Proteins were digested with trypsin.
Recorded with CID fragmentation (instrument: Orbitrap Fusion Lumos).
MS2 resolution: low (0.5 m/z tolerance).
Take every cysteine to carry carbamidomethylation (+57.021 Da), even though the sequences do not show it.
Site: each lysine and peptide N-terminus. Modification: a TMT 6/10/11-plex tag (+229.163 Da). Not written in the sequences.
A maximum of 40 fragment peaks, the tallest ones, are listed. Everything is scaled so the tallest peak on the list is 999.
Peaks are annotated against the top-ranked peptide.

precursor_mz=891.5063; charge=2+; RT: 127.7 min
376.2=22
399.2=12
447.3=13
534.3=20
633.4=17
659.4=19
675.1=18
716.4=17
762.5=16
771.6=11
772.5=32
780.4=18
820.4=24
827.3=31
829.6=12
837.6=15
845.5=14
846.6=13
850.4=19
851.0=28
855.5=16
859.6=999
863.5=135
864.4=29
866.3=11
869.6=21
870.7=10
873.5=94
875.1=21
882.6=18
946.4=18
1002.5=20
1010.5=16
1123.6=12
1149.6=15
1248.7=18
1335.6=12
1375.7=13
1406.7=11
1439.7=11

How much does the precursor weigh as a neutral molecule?
Mass (neutral) 1780.998 Da, computed as (m/z − 1.00728) × 2.

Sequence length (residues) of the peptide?
Residues: 12.

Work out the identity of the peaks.
y1 +K	376.2
y2 +A	447.3
y3 +S	534.3
y4 +V	633.4
y5 +M(+15.99)	780.4
b5	772.5
b6 +T	873.5
b7 +E	1002.5
b8 +M(+15.99)	1149.6
b9 +V	1248.7
b10 +S	1335.6
b11 +A	1406.7

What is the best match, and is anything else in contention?
LTSQITEM(+15.99)VSAK (very high)

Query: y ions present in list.
y1, y2, y3, y4 and y5.

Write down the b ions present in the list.
b5, b6, b7, b8, b9, b10 and b11.

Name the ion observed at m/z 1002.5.
m/z 1002.5 is due to b7, that is, the first 7 residues (LTSQITE), charge 1+.

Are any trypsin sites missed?
It has none.